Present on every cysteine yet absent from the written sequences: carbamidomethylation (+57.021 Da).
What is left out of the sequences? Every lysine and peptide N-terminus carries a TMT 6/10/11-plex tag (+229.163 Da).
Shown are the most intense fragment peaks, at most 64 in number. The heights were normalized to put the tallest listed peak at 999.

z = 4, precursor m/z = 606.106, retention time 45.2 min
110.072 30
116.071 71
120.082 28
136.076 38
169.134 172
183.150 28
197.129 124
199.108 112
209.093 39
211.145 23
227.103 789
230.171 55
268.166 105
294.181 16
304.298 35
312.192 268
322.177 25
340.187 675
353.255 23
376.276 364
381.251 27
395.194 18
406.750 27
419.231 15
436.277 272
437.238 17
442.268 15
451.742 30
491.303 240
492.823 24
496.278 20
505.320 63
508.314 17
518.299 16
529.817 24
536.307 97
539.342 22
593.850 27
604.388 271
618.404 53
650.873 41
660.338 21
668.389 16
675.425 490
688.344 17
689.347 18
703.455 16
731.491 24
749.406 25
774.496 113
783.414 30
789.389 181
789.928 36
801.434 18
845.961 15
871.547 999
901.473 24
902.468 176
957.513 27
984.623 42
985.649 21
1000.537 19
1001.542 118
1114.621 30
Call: DKENLQNYNLLLEK
Assignment confidence: probable, 90%
Elemental formula: C100[13C]12H184N23[15N]3O32; Theoretical neutral mass: 2420.3884 Da; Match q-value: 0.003; Protein's organism: Rattus norvegicus; Precursor neutral mass: 2420.395 Da; Order not fixed by the main ion series: D1-L5, Y8-L10
Annotation: imm(Y) at 136.076, tag ion at 230.171, y1 at 376.276, y2 at 505.320, b5++ at 529.817, b6++ at 593.850, y3 at 618.404, b7++ at 650.873, y4 at 731.491, b10++ at 845.961

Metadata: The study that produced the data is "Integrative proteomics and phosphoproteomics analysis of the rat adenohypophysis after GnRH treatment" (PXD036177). The sample was obtained from Rattus norvegicus. Sample conditions: material: adenohypophysis; multiplexed conditions: negative control and GnRH (gonadorelin) treated. Peptides were generated by digestion with trypsin. The mass spectrometer used was Q Exactive HF, with HCD as the fragmentation method.